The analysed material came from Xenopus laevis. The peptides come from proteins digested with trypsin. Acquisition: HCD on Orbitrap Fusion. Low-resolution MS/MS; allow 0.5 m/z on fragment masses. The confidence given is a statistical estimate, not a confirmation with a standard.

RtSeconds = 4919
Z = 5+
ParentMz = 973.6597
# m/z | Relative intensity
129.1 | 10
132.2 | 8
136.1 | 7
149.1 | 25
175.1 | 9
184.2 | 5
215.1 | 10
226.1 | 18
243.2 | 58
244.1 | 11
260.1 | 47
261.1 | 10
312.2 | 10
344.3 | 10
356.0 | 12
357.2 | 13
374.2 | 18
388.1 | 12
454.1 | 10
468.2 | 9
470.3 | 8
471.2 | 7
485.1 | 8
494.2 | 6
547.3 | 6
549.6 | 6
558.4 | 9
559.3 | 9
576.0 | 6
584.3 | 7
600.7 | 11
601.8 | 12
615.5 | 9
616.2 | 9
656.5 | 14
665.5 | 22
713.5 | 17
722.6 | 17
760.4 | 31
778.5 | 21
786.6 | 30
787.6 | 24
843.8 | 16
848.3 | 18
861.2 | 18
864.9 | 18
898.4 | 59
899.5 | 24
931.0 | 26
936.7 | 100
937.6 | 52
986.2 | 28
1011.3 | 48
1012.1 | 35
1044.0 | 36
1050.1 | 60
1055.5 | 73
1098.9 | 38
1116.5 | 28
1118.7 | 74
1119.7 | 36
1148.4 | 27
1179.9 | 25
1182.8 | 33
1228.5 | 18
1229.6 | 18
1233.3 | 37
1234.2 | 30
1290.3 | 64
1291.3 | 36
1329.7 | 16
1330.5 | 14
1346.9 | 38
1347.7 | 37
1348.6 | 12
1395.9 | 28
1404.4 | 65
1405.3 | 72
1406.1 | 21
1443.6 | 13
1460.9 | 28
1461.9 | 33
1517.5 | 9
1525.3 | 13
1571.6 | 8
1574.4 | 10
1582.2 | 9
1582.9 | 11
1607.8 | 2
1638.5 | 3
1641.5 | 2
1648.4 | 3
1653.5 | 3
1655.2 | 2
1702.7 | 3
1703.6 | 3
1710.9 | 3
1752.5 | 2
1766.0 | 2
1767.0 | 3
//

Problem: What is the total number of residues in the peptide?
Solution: 39 residues in total.

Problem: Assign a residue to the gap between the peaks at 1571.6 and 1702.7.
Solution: The spacing of 131.1 matches methionine (M), whose residue mass is 131.0.

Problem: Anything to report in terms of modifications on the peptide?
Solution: None to report.

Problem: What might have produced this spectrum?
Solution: MQQCLRPEELTNQMNQIDLNTQHEQLEESYQQLVEEYRR [confident]

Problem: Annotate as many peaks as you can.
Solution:
immonium Y 136.1
y(1) 175.1
b(2)-NH3 243.2
b(2) 260.1
y(4) 2+ 312.2
b(3) 388.1
y(3) 494.2
b(9) 2+ 558.4
b(11) 2+ 665.5
b(12) 2+ 722.6
b(6) 760.4
b(13) 2+ 786.6
y(13) 2+ 864.9
y(21) 3+ 898.4
y(22) 3+ 936.7
y(16) 2+ 1050.1
y(26) 3+ 1098.9
y(17) 2+ 1118.7
y(18) 2+ 1182.8
b(10) 1228.5
y(19) 2+ 1233.3
y(20) 2+ 1290.3
b(11) 1329.7
b(11) M+1 1330.5
y(21) 2+ 1346.9
y(22) 2+ 1404.4
b(12) 1443.6
y(23) 2+ 1460.9
b(13) 1571.6
y(25) 2+ 1582.2
y(26)-H2O 2+ 1638.5
b(14) 1702.7
b(14) M+1 1703.6
y(13)-H2O 1710.9

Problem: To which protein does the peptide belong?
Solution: Histone acetyltransferase type B catalytic subunit (hat1.S, A0A8J1M0E1), residues 421 to 459 (not unique: other genes encoding it, 1).

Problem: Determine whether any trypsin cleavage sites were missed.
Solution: Uncut after R38; total 1.

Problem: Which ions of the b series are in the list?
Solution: b2, b3, b6, b9, b10, b11, b12, b13 and b14.

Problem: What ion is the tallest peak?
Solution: m/z 936.7 corresponds to y(22) 3+, i.e. the last 22 residues (DLNTQHEQLEESYQQLVEEYRR), charge 3+.